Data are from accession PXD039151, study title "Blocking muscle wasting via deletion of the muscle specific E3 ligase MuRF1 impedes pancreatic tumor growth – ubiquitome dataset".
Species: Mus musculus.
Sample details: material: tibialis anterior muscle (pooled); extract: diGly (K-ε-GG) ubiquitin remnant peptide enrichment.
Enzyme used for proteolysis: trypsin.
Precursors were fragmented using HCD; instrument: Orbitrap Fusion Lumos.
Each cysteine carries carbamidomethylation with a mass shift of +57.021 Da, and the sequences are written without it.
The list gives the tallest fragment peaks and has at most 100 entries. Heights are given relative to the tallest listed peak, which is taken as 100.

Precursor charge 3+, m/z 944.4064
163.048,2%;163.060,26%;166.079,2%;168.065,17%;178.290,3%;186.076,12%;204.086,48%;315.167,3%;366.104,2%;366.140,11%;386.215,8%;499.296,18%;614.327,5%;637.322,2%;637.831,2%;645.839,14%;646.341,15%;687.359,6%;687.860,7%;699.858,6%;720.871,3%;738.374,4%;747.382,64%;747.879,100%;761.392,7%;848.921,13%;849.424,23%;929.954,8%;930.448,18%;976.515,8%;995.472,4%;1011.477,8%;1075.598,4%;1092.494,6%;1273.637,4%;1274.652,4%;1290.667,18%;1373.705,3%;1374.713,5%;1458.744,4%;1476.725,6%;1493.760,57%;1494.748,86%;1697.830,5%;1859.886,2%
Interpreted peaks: HexNAc-2H2O (168.07), HexNAc-H2O (186.08), HexNAc (204.09), b3 (315.17), HexHexNAc (366.14), y3 (386.22), y4 (499.30), y5 (614.33), Y0 2+ (645.84), Y0 2+ iso1 (646.34), Y1 2+ (747.38), Y1 2+ iso1 (747.88), y6 (761.39), Y2 2+ (848.92), Y2 2+ iso1 (849.42), Y3 2+ (929.95), y8 (976.52), y9 (1075.60), Y0 (1290.67), Y1 (1493.76)
Hits: {"TN(+1540.53)VSKFDLPNR": "90%"}
Formula: C114H187N19O63; Precursor error: -1.4 ppm; Share of listed intensity explained: 67%; Bonds covered: 6 of 10; Species: Mus musculus; Neutral mass: 2830.197 Da